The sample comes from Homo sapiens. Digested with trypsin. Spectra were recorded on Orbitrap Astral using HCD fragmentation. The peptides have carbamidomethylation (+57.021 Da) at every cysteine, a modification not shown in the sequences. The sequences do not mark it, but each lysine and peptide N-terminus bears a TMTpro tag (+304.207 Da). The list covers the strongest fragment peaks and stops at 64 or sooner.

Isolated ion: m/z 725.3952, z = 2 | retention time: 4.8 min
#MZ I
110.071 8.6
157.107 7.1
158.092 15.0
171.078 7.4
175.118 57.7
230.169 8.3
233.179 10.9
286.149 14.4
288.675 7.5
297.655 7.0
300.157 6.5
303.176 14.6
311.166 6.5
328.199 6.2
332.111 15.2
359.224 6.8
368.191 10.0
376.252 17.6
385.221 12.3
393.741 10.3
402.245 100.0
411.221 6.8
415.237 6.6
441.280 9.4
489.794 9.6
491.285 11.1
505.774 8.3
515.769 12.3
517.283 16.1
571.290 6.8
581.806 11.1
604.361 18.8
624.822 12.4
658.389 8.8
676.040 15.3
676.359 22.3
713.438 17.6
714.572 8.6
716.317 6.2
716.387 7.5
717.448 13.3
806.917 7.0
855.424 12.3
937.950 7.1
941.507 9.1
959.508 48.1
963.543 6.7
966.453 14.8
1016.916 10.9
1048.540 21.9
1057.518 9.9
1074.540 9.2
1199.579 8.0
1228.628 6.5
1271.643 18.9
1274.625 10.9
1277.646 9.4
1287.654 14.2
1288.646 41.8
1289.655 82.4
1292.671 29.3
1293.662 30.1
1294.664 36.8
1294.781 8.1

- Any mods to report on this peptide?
  Negative.

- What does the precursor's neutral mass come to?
  The expression (m/z − 1.00728) × 2 evaluates to 1448.776 Da.

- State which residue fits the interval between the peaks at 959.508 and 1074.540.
  Here the gap is 115.032, a match for aspartate (D) with its residue mass of 115.027.

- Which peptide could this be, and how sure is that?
  1) ADLISEDVQR, 99%

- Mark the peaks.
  {"175.118": "y1+", "303.176": "y2+", "402.245": "y3+", "959.508": "y8+", "1074.540": "y9+", "376.252": "b1+", "604.361": "b3+", "717.448": "b4+", "1048.540": "b7+", "157.107": "y1-H2O+", "158.092": "y1-NH3+", "286.149": "y2-NH3+", "385.221": "y3-NH3+", "716.317": "y6-NH3+", "941.507": "y8-H2O+", "1057.518": "y9-NH3+", "716.387": "p-H2O++"}

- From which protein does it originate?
  Rho guanine nucleotide exchange factor 1 (ARHGEF1, Q92888), residues 127 to 136.

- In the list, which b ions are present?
  b1, b3, b4 and b7.